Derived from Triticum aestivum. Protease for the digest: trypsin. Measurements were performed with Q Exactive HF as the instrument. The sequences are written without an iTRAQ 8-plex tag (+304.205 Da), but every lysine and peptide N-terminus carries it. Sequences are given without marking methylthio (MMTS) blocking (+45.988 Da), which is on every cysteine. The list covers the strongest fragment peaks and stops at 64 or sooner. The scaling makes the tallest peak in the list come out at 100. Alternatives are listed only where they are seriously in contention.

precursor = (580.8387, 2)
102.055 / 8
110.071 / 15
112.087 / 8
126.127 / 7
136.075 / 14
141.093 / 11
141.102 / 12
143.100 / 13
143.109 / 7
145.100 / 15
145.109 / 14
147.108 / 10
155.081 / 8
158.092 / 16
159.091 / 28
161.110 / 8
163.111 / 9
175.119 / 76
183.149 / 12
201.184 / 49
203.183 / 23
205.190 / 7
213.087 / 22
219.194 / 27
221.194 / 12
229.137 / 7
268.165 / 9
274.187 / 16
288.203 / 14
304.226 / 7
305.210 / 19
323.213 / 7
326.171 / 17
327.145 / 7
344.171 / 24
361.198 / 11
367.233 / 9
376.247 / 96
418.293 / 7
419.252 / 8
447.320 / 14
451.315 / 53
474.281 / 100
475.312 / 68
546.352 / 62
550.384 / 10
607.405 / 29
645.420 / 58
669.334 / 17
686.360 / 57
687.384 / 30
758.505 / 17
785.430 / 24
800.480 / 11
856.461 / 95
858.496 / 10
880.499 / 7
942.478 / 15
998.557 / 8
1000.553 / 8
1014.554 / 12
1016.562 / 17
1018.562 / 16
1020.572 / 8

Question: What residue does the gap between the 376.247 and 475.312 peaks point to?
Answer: It works out to 99.065, which fits valine (V) (residue mass 99.068).

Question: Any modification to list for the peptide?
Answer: No, none to report.

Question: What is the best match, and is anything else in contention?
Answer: {"AVPDIWR": "95%"}

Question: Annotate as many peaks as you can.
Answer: {"y1": 175.119, "y2": 361.198, "y3": 474.281, "y5": 686.360, "y6": 785.430, "b1": 376.247, "b2": 475.312, "b5": 800.480, "y1-NH3": 158.092, "y2-NH3": 344.171, "y5-NH3": 669.334, "a2": 447.320, "int(PDI)": 326.171, "imm R-NH3": 112.087, "imm W": 159.091, "tag ion": 305.210}
Further peaks fit a co-eluting peptide: AVAVLTGSEGVK (3+), giving y1 451.315, b3 546.352, y2 550.384, y3 607.405, b4 645.420, b5 758.505, y6 880.499